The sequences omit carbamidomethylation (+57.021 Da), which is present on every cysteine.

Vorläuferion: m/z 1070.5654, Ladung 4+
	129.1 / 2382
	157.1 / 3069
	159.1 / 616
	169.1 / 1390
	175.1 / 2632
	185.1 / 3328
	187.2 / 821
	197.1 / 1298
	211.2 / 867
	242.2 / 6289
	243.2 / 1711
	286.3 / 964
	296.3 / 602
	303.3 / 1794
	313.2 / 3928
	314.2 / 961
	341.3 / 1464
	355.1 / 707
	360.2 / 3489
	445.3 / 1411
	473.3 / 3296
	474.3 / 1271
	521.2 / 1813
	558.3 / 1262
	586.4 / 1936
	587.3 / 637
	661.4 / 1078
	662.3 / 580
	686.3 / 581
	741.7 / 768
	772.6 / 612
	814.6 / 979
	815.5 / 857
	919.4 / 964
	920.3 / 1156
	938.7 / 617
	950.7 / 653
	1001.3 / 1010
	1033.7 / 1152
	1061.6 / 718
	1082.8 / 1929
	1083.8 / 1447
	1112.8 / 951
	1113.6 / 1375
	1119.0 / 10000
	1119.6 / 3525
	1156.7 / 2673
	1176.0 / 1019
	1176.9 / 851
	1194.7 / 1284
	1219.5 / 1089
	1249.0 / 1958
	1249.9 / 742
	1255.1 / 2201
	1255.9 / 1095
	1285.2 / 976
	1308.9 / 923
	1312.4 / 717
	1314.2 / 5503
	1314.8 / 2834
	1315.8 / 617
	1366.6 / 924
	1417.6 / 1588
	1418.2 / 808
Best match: AIGVPVYLLPGNHDPLDASSVYTSALFVAERPDNVVVLDR - strong, 90%
Chemical formula: C194H304N50O59
Mass error: +0.0 ppm
Share of listed intensity explained: 49%
Protein: Nuclease SbcCD subunit D (MSMEG_5004, A0R267)
Residues: 75-114
Taxon: Mycolicibacterium smegmatis
Neutral mass: 4278.232 Da
Residues the ladder does not order: A1-I2, P5-L9, P10-N12, H13-D14, S20-V21, S24-F27, V28-D33, N34-D39
Fragment assignments: {"175.1": "y(1)", "814.6": "y(7)", "741.7": "y(13) 2+", "950.7": "y(17) 2+", "1001.3": "y(18) 2+", "1082.8": "y(19) 2+", "1176.0": "y(21) 2+", "1219.5": "y(22) 2+", "1255.1": "y(23) 2+", "1312.4": "y(24) 2+", "1417.6": "y(26) 2+", "1119.0": "y(31) 3+", "1314.2": "y(36) 3+", "185.1": "b(2)", "242.2": "b(3)", "341.3": "b(4)", "1194.7": "b(12)", "772.6": "b(15) 2+", "1314.8": "b(13)-NH3", "313.2": "a(4)", "157.1": "a(2) or y(1)-H2O", "1315.8": "b(13)-NH3 isotope"}

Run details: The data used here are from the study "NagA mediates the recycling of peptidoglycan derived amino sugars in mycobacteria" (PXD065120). Organism(s): Mycolicibacterium smegmatis. Conditions of this sample: material: whole cells; medium: Middlebrook 7H9; time: mid-exponential phase (OD600 0.8); genotype: wild type. The protease here was trypsin. The instrument in this experiment was Orbitrap Fusion. Fragment m/z values are accurate only to about 0.5.